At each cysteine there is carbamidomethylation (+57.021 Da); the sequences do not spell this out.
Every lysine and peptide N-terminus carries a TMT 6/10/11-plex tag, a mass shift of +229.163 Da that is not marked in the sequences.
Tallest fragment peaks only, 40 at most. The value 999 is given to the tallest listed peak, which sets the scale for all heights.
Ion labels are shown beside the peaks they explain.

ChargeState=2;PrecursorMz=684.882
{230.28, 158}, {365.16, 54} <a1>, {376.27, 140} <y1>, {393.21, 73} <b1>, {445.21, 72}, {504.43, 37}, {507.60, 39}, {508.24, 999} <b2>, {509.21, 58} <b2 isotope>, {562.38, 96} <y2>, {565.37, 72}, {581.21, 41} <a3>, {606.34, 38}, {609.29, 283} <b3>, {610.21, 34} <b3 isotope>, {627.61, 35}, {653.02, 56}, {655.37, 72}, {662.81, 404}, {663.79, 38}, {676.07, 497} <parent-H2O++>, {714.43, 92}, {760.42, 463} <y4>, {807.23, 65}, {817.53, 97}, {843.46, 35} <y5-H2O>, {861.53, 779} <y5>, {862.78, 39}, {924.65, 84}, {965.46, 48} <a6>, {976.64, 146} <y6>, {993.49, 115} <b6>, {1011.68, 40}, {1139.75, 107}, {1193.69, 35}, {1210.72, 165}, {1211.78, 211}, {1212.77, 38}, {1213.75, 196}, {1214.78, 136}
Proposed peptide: YDTPTWK [very high, 99%]
Mods: only the fixed ones
Formula: C59[13C]8H99N11[15N]2O17
Theoretical neutral mass: 1367.7491 Da
Protein match: YgeY family selenium metabolism-linked hydrolase (PAPYR_7431, A0ABQ8UGZ3)
Location: 372-378
Species: Paratrimastix pyriformis
Measured neutral mass: 1367.749 Da
Specificity: one end was not made by the enzyme

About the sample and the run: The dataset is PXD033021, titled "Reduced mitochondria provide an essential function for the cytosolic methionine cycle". The sample under study is from Paratrimastix pyriformis. Conditions of this sample: material: cells; tmt channels: differential centrifugation subcellular fractions (LOPIT). Digestion protease: trypsin. Note that the data were acquired on Orbitrap Fusion with CID fragmentation. The fragment scans are low resolution (about ±0.5 m/z).